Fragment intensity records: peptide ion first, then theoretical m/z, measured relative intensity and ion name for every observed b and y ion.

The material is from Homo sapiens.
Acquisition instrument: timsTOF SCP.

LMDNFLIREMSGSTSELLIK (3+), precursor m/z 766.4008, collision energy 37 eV
m/z 1092.556 intensiteit 100 y19 2+
m/z 725.882 intensiteit 99 y13 2+
m/z 838.966 intensiteit 93 y15 2+
m/z 245.132 intensiteit 91 b2
m/z 1027.035 intensiteit 66 y18 2+
m/z 702.440 intensiteit 50 y6
m/z 486.365 intensiteit 11 y4
m/z 912.500 intensiteit 9 y16 2+

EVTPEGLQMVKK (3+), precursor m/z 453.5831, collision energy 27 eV
m/z 515.292 intensiteit 100 y9 2+
m/z 505.317 intensiteit 70 y4
m/z 275.208 intensiteit 69 y2
m/z 932.523 intensiteit 69 y8
m/z 565.816 intensiteit 68 y10 2+
m/z 615.350 intensiteit 57 y11 2+
m/z 613.283 intensiteit 49 b6
m/z 803.481 intensiteit 45 y7
m/z 633.375 intensiteit 39 y5
m/z 374.276 intensiteit 35 y3

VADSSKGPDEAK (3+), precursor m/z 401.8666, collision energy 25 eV
m/z 517.243 intensiteit 100 y10 2+
m/z 616.294 intensiteit 51 y6
m/z 552.762 intensiteit 43 y11 2+
m/z 372.698 intensiteit 41 y7 2+
m/z 462.219 intensiteit 39 y4
m/z 559.272 intensiteit 39 y5
m/z 347.193 intensiteit 37 y3
m/z 218.150 intensiteit 36 y2
m/z 529.243 intensiteit 33 b11 2+
m/z 429.204 intensiteit 31 b9 2+
m/z 459.730 intensiteit 29 y9 2+
m/z 1033.480 intensiteit 28 y10
m/z 831.421 intensiteit 17 y8
m/z 918.453 intensiteit 16 y9
m/z 373.172 intensiteit 14 b4
m/z 744.389 intensiteit 14 y7
m/z 645.320 intensiteit 4 b7
m/z 1104.517 intensiteit 3 y11

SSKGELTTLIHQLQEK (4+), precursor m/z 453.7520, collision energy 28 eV
m/z 448.253 intensiteit 100 y7 2+
m/z 517.298 intensiteit 82 y4
m/z 645.357 intensiteit 67 y5
m/z 404.214 intensiteit 64 y3
m/z 782.416 intensiteit 60 y6
m/z 276.155 intensiteit 53 y2
m/z 602.314 intensiteit 40 b6
m/z 489.230 intensiteit 39 b5
m/z 360.188 intensiteit 29 b4

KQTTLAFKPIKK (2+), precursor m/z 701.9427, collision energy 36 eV
m/z 459.256 intensiteit 100 b4
m/z 275.208 intensiteit 84 y2
m/z 257.161 intensiteit 72 b2
m/z 944.629 intensiteit 61 y8
m/z 613.440 intensiteit 60 y5
m/z 760.508 intensiteit 60 y6
m/z 1045.677 intensiteit 44 y9
m/z 1146.724 intensiteit 44 y10
m/z 358.208 intensiteit 41 b3
m/z 831.545 intensiteit 40 y7
m/z 572.340 intensiteit 38 b5
m/z 485.345 intensiteit 30 y4
m/z 643.377 intensiteit 25 b6
m/z 918.541 intensiteit 16 b8

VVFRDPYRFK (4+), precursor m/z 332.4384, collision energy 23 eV
m/z 564.801 intensiteit 100 y8 2+
m/z 613.346 intensiteit 82 y4
m/z 710.398 intensiteit 71 y5
m/z 491.267 intensiteit 57 y7 2+
m/z 346.213 intensiteit 47 b3
m/z 355.703 intensiteit 47 y5 2+
m/z 614.335 intensiteit 46 y9 2+
m/z 825.425 intensiteit 27 y6
m/z 450.282 intensiteit 21 y3